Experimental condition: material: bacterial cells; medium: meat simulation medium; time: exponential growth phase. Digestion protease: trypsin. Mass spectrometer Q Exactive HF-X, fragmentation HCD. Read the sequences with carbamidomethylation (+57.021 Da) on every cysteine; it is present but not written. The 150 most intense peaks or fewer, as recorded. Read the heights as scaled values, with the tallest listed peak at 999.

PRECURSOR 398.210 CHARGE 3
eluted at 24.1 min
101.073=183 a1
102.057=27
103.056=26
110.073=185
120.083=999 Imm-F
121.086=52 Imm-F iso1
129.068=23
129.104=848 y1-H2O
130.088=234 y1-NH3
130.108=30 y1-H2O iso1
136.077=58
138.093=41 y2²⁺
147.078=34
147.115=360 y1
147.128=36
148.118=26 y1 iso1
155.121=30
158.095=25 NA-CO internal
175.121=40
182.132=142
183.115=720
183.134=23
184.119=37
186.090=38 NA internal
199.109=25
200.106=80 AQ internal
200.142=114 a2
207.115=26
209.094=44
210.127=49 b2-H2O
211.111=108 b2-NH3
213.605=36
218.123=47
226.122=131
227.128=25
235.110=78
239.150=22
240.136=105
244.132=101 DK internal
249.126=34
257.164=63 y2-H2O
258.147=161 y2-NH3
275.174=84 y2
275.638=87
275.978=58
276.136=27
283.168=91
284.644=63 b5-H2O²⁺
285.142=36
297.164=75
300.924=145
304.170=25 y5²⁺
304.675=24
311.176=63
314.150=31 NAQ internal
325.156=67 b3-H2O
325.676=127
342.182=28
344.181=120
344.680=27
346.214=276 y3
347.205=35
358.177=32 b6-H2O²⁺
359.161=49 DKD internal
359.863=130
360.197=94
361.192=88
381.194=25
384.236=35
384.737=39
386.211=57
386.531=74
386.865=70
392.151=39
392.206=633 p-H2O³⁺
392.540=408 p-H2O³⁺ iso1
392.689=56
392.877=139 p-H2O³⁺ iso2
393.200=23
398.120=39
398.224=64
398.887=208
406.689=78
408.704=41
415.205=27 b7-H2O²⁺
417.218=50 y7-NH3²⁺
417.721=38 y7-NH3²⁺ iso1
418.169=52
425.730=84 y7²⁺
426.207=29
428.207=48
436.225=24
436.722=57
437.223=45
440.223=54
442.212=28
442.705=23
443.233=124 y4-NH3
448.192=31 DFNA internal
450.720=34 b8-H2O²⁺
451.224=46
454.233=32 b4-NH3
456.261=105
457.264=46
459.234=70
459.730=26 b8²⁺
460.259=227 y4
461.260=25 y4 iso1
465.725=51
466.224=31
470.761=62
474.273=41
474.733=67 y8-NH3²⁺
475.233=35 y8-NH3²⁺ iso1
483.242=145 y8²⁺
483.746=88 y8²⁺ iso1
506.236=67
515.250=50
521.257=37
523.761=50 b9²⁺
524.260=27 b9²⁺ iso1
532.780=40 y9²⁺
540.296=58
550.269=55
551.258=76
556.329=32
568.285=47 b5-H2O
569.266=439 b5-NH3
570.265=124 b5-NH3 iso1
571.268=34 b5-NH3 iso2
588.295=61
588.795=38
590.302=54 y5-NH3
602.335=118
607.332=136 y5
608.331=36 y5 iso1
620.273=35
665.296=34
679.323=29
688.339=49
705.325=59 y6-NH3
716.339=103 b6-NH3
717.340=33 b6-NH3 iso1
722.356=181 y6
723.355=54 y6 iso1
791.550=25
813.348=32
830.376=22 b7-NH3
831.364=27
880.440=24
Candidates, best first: {"QVDKDFNAQK": 0.99}
Modifications: none
Intensity explained: 58%
Cleavages seen: 9 of 9
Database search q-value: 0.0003
From protein: Foldase protein PrsA (prsA, A0AAW9K647)
Residues: 73-82
Taxon: Carnobacterium maltaromaticum
Measured neutral mass: 1191.608 Da
Residues whose order the peaks leave open: none